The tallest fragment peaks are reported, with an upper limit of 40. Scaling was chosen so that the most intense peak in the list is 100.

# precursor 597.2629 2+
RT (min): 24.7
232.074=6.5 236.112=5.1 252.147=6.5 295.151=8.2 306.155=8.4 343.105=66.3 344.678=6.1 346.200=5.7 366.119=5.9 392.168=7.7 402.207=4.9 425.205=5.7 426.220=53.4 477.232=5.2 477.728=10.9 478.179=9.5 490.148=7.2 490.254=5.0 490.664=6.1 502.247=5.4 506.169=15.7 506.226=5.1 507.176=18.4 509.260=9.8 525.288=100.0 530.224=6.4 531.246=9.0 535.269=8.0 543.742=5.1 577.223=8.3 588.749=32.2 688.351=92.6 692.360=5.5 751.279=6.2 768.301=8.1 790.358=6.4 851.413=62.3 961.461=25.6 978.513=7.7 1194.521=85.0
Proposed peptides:
#1 C[+39.9949]AQYYVNHR (0.75)
Neutral mass: 1192.511 Da
Fragment annotation:
232.074=6.5(none) 236.112=5.1(none) 252.147=6.5(none) 295.151=8.2(y2-NH3+) 306.155=8.4(none) 343.105=66.3(b3+) 344.678=6.1(y5++) 346.200=5.7(none) 366.119=5.9(none) 392.168=7.7(none) 402.207=4.9(none) 425.205=5.7(none) 426.220=53.4(y3+) 477.232=5.2(none) 477.728=10.9(none) 478.179=9.5(none) 490.148=7.2(none) 490.254=5.0(none) 490.664=6.1(none) 502.247=5.4(none) 506.169=15.7(b4+) 506.226=5.1(none) 507.176=18.4(none) 509.260=9.8(none) 525.288=100.0(y4+) 530.224=6.4(none) 531.246=9.0(none) 535.269=8.0(none) 543.742=5.1(none) 577.223=8.3(none) 588.749=32.2(precursor-NH3++) 688.351=92.6(y5+) 692.360=5.5(none) 751.279=6.2(b6-NH3+) 768.301=8.1(b6+) 790.358=6.4(none) 851.413=62.3(y6+) 961.461=25.6(none) 978.513=7.7(none) 1194.521=85.0(none)

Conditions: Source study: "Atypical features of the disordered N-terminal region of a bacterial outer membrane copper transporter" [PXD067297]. Sample species: Caulobacter vibrioides NA1000. Sample conditions: strain: NA1000; medium: PYE. Protein digestion was performed with trypsin. Tandem mass spectra were obtained on timsTOF Pro.